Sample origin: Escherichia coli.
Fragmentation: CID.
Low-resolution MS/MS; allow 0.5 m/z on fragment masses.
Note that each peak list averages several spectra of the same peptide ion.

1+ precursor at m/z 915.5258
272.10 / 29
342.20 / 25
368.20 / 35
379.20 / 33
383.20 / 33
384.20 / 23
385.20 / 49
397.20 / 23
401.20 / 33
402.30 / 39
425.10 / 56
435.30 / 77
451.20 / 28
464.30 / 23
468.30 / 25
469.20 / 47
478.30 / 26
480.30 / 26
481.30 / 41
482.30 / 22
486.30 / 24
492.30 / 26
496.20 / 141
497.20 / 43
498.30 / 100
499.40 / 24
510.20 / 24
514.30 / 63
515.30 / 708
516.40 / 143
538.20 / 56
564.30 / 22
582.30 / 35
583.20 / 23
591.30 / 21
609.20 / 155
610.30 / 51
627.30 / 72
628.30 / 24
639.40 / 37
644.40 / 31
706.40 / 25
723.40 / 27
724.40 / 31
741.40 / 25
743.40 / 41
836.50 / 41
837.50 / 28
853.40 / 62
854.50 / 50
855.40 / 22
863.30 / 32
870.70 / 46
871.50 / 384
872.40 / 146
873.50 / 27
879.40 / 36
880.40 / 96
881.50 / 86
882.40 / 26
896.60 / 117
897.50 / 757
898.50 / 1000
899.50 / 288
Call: ATVELLNR (99%)
Mods: none
Chemical formula: C39H70N12O13
Calculated monoisotopic mass: 914.5185 Da
Protein match: DNA protection during starvation protein (dps, P0ABT2)
Organism: Escherichia coli
Order not shown by the fragments: A1-E4, L5-R8
Identified fragments: 898.50 is parent-NH3, 897.50 is parent-H2O, 515.30 is y(4), 609.20 is b(6)-H2O, 516.40 is y(4) iso1, 496.20 is b(5)-H2O, 498.30 is y(4)-NH3, 610.30 is b(6)-H2O iso1, 497.20 is b(5)-H2O iso1, 499.40 is y(4)-NH3 iso1